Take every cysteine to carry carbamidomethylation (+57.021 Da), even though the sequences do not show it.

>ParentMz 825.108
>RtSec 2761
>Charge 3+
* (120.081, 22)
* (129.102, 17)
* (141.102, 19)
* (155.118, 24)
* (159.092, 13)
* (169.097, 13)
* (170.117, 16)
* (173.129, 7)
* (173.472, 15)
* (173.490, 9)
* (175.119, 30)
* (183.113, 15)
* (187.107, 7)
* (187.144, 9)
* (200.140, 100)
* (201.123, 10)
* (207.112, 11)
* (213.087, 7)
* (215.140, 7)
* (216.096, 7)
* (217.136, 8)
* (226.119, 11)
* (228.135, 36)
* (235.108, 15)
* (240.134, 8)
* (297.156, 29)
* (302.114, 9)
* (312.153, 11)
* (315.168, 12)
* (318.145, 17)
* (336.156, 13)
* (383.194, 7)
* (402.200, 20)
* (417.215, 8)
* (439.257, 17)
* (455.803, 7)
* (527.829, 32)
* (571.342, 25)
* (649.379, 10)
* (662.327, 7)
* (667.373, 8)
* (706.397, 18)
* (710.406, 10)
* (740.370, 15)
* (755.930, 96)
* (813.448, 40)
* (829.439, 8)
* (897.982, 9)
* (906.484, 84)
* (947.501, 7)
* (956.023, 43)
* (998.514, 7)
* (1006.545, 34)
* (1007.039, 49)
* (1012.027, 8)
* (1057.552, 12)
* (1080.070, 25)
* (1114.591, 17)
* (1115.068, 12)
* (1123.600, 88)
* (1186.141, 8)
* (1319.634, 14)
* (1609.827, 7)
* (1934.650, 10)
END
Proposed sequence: NISFTVWDVGGQDK(hib)IRPLWR - fairly high
Modified residues: hydroxyisobutyrylation on K14; Theoretical neutral mass: 2472.2914 Da; Cleavages seen: 12 of 19; Measured neutral mass: 2472.302 Da
Matched peaks: 175.119 is y1, 571.342 is y4, 527.829 is y7++, 649.379 is y9++, 706.397 is y11++, 755.930 is y12++, 813.448 is y13++, 906.484 is y14++, 956.023 is y15++, 1006.545 is y16++, 1080.070 is y17++, 1123.600 is y18++, 228.135 is b2, 315.168 is b3, 710.406 is y5-NH3, 897.982 is y14-NH3++, 947.501 is y15-NH3++, 1114.591 is y18-H2O++, 1115.068 is y18-NH3++, 297.156 is b3-H2O, 200.140 is a2, 173.129 is int(IS-CO), 183.113 is int(IS-H2O), 201.123 is int(IS), 207.112 is int(SF-CO), 235.108 is int(SF), 302.114 is int(WD), 318.145 is int(SFT-H2O), 336.156 is int(SFT), 120.081 is immonium F, 159.092 is immonium W, 1007.039 is y16++ 13C

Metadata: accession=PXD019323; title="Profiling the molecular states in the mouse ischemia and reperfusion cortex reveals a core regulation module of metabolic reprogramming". In terms of species, the sample is from Mus musculus. The proteins were cleaved with trypsin. Instrument: Q Exactive Plus; fragmentation: HCD.